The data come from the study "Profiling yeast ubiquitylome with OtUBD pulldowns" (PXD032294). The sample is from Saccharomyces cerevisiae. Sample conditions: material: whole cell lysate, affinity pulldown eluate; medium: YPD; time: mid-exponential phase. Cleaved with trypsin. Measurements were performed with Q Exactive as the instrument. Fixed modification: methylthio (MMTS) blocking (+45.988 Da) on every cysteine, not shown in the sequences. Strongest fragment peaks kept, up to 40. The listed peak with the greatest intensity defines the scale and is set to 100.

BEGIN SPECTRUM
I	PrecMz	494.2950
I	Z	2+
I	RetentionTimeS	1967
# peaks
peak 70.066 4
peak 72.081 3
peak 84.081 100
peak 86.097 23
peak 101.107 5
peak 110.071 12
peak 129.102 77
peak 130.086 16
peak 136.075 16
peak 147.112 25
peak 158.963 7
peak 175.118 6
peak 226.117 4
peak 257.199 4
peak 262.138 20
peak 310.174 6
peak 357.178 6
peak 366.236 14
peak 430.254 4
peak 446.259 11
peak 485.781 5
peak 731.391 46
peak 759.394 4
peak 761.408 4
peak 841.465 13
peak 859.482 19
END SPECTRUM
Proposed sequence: KKGLDAIDK
Est. probability: 0.99
PTMs: none; Explained intensity: 83%; Backbone bonds with an ion: 5 of 8; Observed mass: 986.575 Da; Order not fixed by the main ion series: G3-D5, A6-I7
Annotated peaks: [(147.112, "y1"), (262.138, "y2"), (446.259, "y4"), (731.391, "y7"), (859.482, "y8"), (430.254, "y8^2"), (257.199, "b2"), (841.465, "b8"), (129.102, "y1-H2O"), (130.086, "y1-NH3"), (101.107, "a1"), (485.781, "precursor-NH3^2"), (357.178, "internal GLDA"), (84.081, "imm K-NH3"), (86.097, "imm L/I")]